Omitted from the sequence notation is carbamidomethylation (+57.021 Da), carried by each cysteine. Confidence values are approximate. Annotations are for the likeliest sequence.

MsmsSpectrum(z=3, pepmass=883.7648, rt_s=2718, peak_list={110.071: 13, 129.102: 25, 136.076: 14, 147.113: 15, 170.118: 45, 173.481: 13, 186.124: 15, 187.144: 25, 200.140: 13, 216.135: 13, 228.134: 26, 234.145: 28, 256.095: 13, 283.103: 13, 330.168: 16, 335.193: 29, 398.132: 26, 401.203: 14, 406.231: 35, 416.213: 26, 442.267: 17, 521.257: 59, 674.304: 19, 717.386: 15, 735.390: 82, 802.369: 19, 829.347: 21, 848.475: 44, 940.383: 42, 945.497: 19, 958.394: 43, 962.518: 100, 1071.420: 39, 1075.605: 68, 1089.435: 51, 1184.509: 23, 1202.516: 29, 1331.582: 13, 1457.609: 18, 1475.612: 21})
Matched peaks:
y1 +K 147.113
y2 +S 234.145
y3 +T 335.193
y4 +A 406.231
y5 +D 521.257
y6 +K[hydroxyisobutyryl] 735.390
y7 +L 848.475
y8 +N 962.518
y9 +I 1075.605
b7 829.347
b8 +E 958.394
b9 +M 1089.435
b10 +I 1202.516
b13 +ESG 1475.612
y1-18 129.102
y2-18 216.135
y6-18 717.386
y8-17 945.497
b3-18 283.103
b4-18 398.132
b8-18 940.383
b9-18 1071.420
b10-18 1184.509
b13-18 1457.609
internal IN-28 200.140
internal IN 228.134
internal K[hydroxyisobutyryl]D 330.168
internal K[hydroxyisobutyryl]DA 401.203
internal NLK[hydroxyisobutyryl] 442.267
imm(H) 110.071
imm(Y) 136.076
Call: EGNDLYHEMIESGVINLK[hydroxyisobutyryl]DATSK 90%
Mods: hydroxyisobutyrylation on K18
Chemical formula: C113H181N29O42S
Calculated monoisotopic mass: 2648.2640 Da
Error: +3.2 ppm
Bonds covered: 14 of 22
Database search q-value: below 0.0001
From protein: ATP synthase F(1) complex catalytic subunit beta, mitochondrial (Atp5f1b, P56480)
Location: 242-264
Species: Mus musculus
Precursor neutral mass: 2648.273 Da

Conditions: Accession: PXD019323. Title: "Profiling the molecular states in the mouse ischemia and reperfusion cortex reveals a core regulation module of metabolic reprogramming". Organism: Mus musculus. Proteolysis: trypsin. Spectra were recorded on Q Exactive Plus using HCD fragmentation.